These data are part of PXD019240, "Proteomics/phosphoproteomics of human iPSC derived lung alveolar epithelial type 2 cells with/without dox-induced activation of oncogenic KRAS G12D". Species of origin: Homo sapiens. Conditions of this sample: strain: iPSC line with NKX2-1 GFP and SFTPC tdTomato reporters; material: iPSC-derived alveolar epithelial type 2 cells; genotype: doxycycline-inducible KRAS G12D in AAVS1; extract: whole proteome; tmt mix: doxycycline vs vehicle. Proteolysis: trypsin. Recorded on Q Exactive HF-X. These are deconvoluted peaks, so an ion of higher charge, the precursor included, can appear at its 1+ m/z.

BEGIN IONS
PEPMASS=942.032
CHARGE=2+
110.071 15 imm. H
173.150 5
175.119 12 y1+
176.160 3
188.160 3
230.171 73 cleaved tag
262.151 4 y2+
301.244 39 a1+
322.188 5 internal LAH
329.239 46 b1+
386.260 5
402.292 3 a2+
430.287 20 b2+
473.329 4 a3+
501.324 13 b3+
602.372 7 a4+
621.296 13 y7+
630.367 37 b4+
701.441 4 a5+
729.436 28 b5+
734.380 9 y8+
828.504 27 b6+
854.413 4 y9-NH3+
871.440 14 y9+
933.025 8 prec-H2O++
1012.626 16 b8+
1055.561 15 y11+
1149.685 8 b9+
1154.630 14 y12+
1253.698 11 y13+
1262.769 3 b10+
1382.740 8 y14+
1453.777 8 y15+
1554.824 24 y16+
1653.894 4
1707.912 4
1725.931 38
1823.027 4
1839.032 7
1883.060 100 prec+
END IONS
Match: [+229.1629]-VTAEVVLAHLGGGSTSR, probability 99%
Chemical formula: C78[13C]4H140N23[15N]O26
Share of listed intensity explained: 89%
Cleavages seen: 11 of 16
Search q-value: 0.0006
Species: Homo sapiens
Precursor neutral mass: 1882.049 Da